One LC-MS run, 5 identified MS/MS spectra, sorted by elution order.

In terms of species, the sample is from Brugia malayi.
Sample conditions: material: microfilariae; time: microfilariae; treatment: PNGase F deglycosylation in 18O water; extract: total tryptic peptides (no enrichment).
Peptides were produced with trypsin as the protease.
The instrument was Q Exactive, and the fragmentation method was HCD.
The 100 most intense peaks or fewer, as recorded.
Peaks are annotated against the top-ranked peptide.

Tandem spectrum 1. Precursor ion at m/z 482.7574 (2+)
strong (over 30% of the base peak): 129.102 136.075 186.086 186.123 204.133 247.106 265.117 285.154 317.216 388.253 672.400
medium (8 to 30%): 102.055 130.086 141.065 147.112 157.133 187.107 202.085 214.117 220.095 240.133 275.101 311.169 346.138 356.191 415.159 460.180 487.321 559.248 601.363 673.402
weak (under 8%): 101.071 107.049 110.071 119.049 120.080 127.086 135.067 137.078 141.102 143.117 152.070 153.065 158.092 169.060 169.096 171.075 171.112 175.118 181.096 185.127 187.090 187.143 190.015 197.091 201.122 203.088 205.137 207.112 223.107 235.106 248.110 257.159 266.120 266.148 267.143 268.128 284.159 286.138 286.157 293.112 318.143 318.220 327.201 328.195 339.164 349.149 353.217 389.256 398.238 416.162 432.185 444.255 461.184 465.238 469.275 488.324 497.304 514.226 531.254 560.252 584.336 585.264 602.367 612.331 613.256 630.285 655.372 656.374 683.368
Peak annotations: 147.112 y1, 204.133 y2, 317.216 y3, 388.253 y4, 487.321 y5, 601.363 y6, 672.400 y7, 293.112 b2, 129.102 y1-H2O, 130.086 y1-NH3, 186.123 y2-H2O, 187.107 y2-NH3, 584.336 y6-NH3, 655.372 y7-NH3, 275.101 b2-H2O, 346.138 b3-H2O, 460.180 b4-H2O, 559.248 b5-H2O, 630.285 b6-H2O, 102.055 a1, 265.117 a2, 143.117 internal VA-CO, 157.133 internal AI-CO, 158.092 internal AN-CO, 171.112 internal VA, 185.127 internal AI, 186.086 internal AN, 207.112 internal YA-CO, 214.117 internal NV, 235.106 internal YA, 285.154 internal ANV, 349.149 internal YAN, 356.191 internal ANVA, 398.238 internal NVAI, 136.075 imm(Y), 137.078 imm(Y) 13C, 187.090 internal AN 13C, 205.137 y2 13C, 266.120 a2 13C, 286.157 internal ANV 13C, 318.220 y3 13C, 389.256 y4 13C, 461.184 b4-H2O 13C, 488.324 y5 13C, 560.252 b5-H2O 13C, 602.367 y6 13C, 656.374 y7-NH3 13C, 673.402 y7 13C
Proposed sequence: EYANVAIGK (confidence 0.99)
Organism: Brugia malayi

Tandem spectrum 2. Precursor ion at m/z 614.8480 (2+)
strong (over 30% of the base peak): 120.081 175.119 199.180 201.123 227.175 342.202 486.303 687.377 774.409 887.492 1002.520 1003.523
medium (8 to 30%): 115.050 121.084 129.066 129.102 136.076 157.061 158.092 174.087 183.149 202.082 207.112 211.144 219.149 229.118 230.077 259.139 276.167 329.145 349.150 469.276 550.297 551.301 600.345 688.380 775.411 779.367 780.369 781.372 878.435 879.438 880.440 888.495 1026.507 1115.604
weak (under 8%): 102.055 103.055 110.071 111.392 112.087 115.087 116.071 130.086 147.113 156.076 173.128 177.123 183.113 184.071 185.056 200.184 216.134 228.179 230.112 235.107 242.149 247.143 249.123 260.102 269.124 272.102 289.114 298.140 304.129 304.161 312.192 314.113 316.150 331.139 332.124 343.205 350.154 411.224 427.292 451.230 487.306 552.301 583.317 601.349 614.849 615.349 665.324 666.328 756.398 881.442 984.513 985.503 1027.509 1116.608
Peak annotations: 175.119 y1, 276.167 y2, 486.303 y4, 600.345 y5, 687.377 y6, 774.409 y7, 887.492 y8, 1002.520 y9, 1115.604 y10, 227.175 b2, 342.202 b3, 158.092 y1-NH3, 259.139 y2-NH3, 469.276 y4-NH3, 583.317 y5-NH3, 756.398 y7-H2O, 984.513 y9-H2O, 199.180 a2, 614.849 precursor++, 173.128 internal LS-CO, 174.087 internal SN-CO, 183.113 internal LS-H2O, 183.149 internal PI-CO, 184.071 internal SN-H2O, 201.123 internal LS, 202.082 internal SN, 211.144 internal PI, 229.118 internal LD, 289.114 internal SSN, 298.140 internal DLS-H2O, 312.192 internal PIT, 316.150 internal DLS, 112.087 imm(R-NH3), 200.184 a2 13C, 228.179 b2 13C, 343.205 b3 13C, 487.306 y4 13C, 601.349 y5 13C, 615.349 precursor++ 13C, 688.380 y6 13C, 775.411 y7 13C, 888.495 y8 13C, 1003.523 y9 13C, 1116.608 y10 13C
Proposed sequence: ILDLSSNPITR (confidence 0.99)

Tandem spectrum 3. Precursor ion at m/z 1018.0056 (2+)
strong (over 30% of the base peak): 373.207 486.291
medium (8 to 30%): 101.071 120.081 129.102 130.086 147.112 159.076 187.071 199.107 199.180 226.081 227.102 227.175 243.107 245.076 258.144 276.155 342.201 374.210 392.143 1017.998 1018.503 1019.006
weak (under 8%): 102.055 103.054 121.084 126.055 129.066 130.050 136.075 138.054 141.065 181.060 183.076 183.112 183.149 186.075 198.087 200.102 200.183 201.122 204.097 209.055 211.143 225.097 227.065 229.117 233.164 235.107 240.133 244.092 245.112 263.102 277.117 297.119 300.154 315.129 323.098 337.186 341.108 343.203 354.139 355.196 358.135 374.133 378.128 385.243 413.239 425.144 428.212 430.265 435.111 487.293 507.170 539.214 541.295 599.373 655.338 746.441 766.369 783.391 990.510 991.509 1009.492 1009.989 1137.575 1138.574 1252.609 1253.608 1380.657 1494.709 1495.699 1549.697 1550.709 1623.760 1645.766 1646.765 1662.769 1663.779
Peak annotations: 147.112 y1, 276.155 y2, 373.207 y3, 486.291 y4, 599.373 y5, 746.441 y6, 990.510 y8, 1137.575 y9, 1252.609 y10, 1380.657 y11, 1494.709 y12, 227.175 b2, 342.201 b3, 413.239 b4, 541.295 b5, 655.338 b6, 783.391 b7, 1549.697 b13, 129.102 y1-H2O, 130.086 y1-NH3, 258.144 y2-H2O, 355.196 y3-H2O, 766.369 b7-NH3, 1645.766 b14-NH3, 199.180 a2, 385.243 a4, 1009.492 precursor-NH3++, 1017.998 precursor++, 159.076 internal DA-CO, 183.149 internal LP-CO, 187.071 internal DA, 199.107 internal PE-CO, 200.102 internal AQ, 201.122 internal LD-CO, 211.143 internal LP, 227.065 internal DE-H2O, 227.102 internal PE, 229.117 internal LD, 235.107 internal DF-CO, 243.107 internal QN, 244.092 internal QD, 245.076 internal DE, 263.102 internal DF, 277.117 internal EF, 300.154 internal LDA, 315.129 internal DAQ, 358.135 internal NQD, 374.133 internal FDE-H2O, 378.128 internal DFD, 392.143 internal FDE, 428.212 internal LDAQ, 507.170 internal DFDE, 539.214 internal FDEF, 101.071 imm(Q), 102.055 imm(E), 120.081 imm(F), 121.084 imm(F) 13C, 200.183 a2 13C, 343.203 b3 13C, 374.210 y3 13C, 487.293 y4 13C, 991.509 y8 13C, 1009.989 precursor-NH3++ 13C, 1018.503 precursor++ 13C, 1019.006 precursor++ 13C2, 1138.574 y9 13C, 1253.608 y10 13C, 1550.709 b13 13C, 1646.765 b14-NH3 13C
Proposed sequence: LLDAQNQDFDEFILPEK (confidence 0.99)
Organism: Brugia malayi

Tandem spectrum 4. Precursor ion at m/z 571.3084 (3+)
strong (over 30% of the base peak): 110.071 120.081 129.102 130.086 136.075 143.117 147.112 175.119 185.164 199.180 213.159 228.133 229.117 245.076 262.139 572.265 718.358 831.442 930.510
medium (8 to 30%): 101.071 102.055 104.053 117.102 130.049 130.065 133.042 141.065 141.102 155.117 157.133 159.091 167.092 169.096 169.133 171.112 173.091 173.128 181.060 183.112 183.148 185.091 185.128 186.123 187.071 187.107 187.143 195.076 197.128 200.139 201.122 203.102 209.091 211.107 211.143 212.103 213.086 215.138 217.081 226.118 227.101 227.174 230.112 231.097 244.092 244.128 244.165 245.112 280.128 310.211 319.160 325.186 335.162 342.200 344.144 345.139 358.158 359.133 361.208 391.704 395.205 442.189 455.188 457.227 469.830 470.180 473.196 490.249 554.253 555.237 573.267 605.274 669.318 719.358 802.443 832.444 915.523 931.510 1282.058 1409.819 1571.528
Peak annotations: 147.112 y1, 262.139 y2, 361.208 y3, 490.249 y4, 605.274 y5, 718.358 y6, 831.442 y7, 930.510 y8, 228.133 b2, 669.318 b6, 129.102 y1-H2O, 130.086 y1-NH3, 244.128 y2-H2O, 245.112 y2-NH3, 211.107 b2-NH3, 554.253 b5-H2O, 555.237 b5-NH3, 200.139 a2, 310.211 internal PLV, 325.186 internal NPL, 342.200 internal LID, 344.144 internal DEV, 345.139 internal TEN, 358.158 internal IDE, 442.189 internal TENP, 457.227 internal IDEV, 473.196 internal QTEN, 101.071 imm(Q), 102.055 imm(E), 719.358 y6 13C, 832.444 y7 13C, 931.510 y8 13C
Proposed sequence: VQTENPLVLIDEVDK (confidence 0.99)
Organism: Brugia malayi

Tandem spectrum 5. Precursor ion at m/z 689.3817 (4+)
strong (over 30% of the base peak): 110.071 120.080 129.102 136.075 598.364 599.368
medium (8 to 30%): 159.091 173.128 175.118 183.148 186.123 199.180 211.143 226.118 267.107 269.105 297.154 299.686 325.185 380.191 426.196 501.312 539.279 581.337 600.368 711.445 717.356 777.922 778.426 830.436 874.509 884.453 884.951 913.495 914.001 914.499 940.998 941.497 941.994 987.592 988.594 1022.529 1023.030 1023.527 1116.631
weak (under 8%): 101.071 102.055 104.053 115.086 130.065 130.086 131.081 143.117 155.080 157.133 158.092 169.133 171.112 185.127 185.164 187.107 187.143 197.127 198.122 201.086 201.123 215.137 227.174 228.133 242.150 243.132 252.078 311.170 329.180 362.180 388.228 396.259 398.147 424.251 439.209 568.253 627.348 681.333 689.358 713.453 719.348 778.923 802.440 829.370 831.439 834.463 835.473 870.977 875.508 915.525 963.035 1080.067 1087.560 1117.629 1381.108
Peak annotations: 175.118 y1, 388.228 y3, 501.312 y4, 598.364 y5, 299.686 y5++, 711.445 y6, 874.509 y7, 987.592 y8, 1116.631 y9, 627.348 y10++, 777.922 y13++, 834.463 y14++, 913.495 y16++, 963.035 y17++, 717.356 b6, 830.436 b7, 884.453 b16++, 940.998 b17++, 1022.529 b18++, 158.092 y1-NH3, 581.337 y5-NH3, 689.358 a6, 802.440 a7, 143.117 internal LG-CO, 157.133 internal AL-CO, 171.112 internal LG, 183.148 internal IP-CO, 185.127 internal AL, 187.107 internal VS, 198.122 internal PQ-CO, 201.086 internal AE, 211.143 internal IP, 215.137 internal EL-CO, 226.118 internal PQ, 228.133 internal LN, 242.150 internal ALG, 243.132 internal EL, 267.107 internal HE, 269.105 internal MH, 297.154 internal PQA, 325.185 internal PLN, 329.180 internal SALG, 362.180 internal HEL-H2O, 380.191 internal HEL, 398.147 internal MHE, 424.251 internal PLNV, 426.196 internal PQAE, 439.209 internal GIMH, 539.279 internal PQAEL, 101.071 imm(Q), 102.055 imm(E), 104.053 imm(M), 110.071 imm(H), 136.075 imm(Y), 599.368 y5 13C, 600.368 y5 13C2, 778.426 y13++ 13C, 778.923 y13++ 13C2, 831.439 b7 13C, 875.508 y7 13C, 884.951 b16++ 13C, 914.001 y16++ 13C, 914.499 y16++ 13C2, 941.497 b17++ 13C, 941.994 b17++ 13C2, 988.594 y8 13C, 1023.030 b18++ 13C, 1023.527 b18++ 13C2, 1117.629 y9 13C
Proposed sequence: KYPQAELVSALGIMHELYIPLNVR (confidence 0.99)
Organism: Brugia malayi